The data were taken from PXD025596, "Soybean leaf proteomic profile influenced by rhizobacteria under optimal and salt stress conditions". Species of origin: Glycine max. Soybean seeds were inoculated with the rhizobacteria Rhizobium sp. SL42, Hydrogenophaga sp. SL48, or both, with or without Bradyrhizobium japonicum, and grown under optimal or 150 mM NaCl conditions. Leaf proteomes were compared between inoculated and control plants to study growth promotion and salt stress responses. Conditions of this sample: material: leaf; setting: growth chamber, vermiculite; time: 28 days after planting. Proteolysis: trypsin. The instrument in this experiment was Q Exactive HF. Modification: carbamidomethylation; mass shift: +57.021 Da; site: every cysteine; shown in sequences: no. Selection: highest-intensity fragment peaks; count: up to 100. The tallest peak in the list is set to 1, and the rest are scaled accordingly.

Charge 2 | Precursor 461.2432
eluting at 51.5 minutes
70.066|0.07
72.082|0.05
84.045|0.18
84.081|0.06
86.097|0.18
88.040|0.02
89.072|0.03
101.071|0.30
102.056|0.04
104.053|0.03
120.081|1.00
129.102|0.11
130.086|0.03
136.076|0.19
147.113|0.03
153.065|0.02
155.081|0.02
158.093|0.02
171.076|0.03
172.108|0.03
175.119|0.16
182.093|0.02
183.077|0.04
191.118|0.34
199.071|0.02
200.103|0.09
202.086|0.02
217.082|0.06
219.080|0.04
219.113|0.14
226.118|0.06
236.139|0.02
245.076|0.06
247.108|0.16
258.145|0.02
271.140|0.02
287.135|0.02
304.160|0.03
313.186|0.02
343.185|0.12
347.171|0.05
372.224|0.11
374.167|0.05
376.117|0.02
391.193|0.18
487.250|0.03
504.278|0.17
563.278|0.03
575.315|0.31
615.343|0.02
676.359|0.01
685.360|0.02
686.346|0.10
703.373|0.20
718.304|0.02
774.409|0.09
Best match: FAQALSER (prob. 99%)
Modifications: none
Theoretical neutral mass: 920.4716 Da
Error: +0.3 ppm
Bonds covered: 7 of 7
Precursor neutral mass: 920.472 Da
Residues whose order the peaks leave open: none
Peaks accounted for: Imm-E-H2O at 84.045 | Imm-L/I at 86.097 | Imm-Q at 101.071 | Imm-E at 102.056 | Imm-F at 120.081 | y1-NH3 at 158.093 | int AQ-CO at 172.108 | y1 at 175.119 | a2 at 191.118 | int SE-H2O at 199.071 | int AQ at 200.103 | int SE at 217.082 | b2 at 219.113 | int AQA at 271.140 | y2-NH3 at 287.135 | y2 at 304.160 | int QAL at 313.186 | y6-H2O^2 at 343.185 | b3 at 347.171 | y3-NH3 at 374.167 | y3 at 391.193 | y4-NH3 at 487.250 | y4 at 504.278 | y5 at 575.315 | y6-H2O at 685.360 | y6-NH3 at 686.346 | y6 at 703.373 | y7 at 774.409